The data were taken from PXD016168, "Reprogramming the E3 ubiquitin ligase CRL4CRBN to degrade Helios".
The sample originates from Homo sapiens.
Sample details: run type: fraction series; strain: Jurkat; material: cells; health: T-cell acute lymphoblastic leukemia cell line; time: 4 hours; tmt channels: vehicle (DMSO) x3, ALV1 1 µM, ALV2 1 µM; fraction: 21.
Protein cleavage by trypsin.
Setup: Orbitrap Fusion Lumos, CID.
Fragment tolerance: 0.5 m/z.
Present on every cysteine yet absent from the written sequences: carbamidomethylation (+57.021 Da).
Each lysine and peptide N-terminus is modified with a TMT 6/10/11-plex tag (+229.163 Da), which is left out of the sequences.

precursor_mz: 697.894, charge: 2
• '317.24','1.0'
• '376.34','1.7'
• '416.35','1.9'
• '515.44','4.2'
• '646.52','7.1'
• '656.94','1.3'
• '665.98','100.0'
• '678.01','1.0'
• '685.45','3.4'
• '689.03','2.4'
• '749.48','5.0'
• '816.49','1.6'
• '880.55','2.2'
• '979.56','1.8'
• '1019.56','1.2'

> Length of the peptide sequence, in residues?
A total of 8 residues.

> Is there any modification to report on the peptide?
Yes, modified as follows: oxidation on M6.

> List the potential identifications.
SVVMPM(+15.99)EK, 0.99

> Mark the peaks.
646.52 (b4); 749.48 (y4); 515.44 (b3); 689.03 (precursor-H2O^2); 880.55 (y5); 416.35 (b2); 376.34 (y1); 1019.56 (b7); 317.24 (b1)

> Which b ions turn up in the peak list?
b1, b2, b3, b4 and b7.

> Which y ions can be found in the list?
y1, y4 and y5.

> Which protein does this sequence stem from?
Rab GTPase-binding effector protein 1 (RABEP1, Q15276), residues 186 to 193.